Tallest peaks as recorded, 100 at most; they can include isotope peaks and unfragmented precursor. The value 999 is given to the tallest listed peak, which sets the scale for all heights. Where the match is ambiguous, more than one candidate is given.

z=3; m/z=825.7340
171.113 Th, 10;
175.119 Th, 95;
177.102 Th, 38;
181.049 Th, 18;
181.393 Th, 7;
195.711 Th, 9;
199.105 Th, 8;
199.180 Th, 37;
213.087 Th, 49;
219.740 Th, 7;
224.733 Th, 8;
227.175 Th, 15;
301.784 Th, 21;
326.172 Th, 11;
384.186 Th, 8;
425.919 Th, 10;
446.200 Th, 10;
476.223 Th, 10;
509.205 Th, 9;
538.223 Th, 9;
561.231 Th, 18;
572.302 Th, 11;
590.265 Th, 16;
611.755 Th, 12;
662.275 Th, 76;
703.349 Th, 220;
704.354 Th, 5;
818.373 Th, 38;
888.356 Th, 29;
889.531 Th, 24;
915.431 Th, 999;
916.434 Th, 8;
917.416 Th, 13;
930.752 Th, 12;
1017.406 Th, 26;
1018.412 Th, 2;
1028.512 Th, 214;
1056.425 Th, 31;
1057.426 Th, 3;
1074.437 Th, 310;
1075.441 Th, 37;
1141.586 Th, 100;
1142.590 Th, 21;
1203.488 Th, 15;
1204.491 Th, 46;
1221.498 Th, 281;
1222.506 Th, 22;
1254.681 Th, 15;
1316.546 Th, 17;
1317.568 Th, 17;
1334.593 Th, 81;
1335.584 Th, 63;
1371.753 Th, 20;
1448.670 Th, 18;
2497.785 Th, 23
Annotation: 175.119 is y1 +R, 476.223 is y3 +WD, 590.265 is y4 +N, 703.349 is y5 +L, 818.373 is y6 +D, 915.431 is y7 +P, 1028.512 is y8 +L, 1141.586 is y9 +L, 1254.681 is y10 +L, 199.105 is b2 +TP, 662.275 is b6, 888.356 is b8 +PE, 1017.406 is b9 +E, 1074.437 is b10 +G, 1221.498 is b11 +F, 1334.593 is b12 +L, 1056.425 is b10-H2O, 1203.488 is b11-H2O, 1204.491 is b11-NH3, 1317.568 is b12-NH3, 171.113 is a2, 199.180 is LL-CO internal, 213.087 is DP internal, 227.175 is LL internal, 326.172 is LPD internal, 446.200 is PYGQ internal, 561.231 is PYGQD internal, 704.354 is y5 isotope, 916.434 is y7 isotope, 1018.412 is b9 isotope, 1057.426 is b10-H2O isotope, 1075.441 is b10 isotope, 1142.590 is y9 isotope, 1222.506 is b11 isotope
Putative peptide: TPYGQDPEEGFLLLPDLNWDR (high, 99%)
PTMs: none
Elemental formula: C113H163N27O36
Calculated mass: 2474.1754 Da
Explained intensity: 89%
Source protein: Scavenger mRNA decapping enzyme (SMACR_07057, A0A8S8ZF18)
Location: 165-185
Species: Sordaria macrospora
Measured neutral mass: 2474.180 Da
Order not shown by the fragments: T1-P2, Y3-D6, P7-E8, W19-D20

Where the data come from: Sample origin: Sordaria macrospora. Proteogenomics study refining the genome annotation of the model fungus Sordaria macrospora by combining database searches, six-frame translation and de novo peptide sequencing. Wild-type mycelium was grown in different media (BMM, CM, SWG) and for different times (2 to 7 days) to cover developmental and physiological states, including detection of A-to-I RNA editing events. The sample: strain: R19027 (wild type); genotype: wild type; genome: PRJNA391581; material: mycelium; time: 7 days; medium: BMM liquid medium; method: trypsin digestion, pH 8. Digestion protease: trypsin.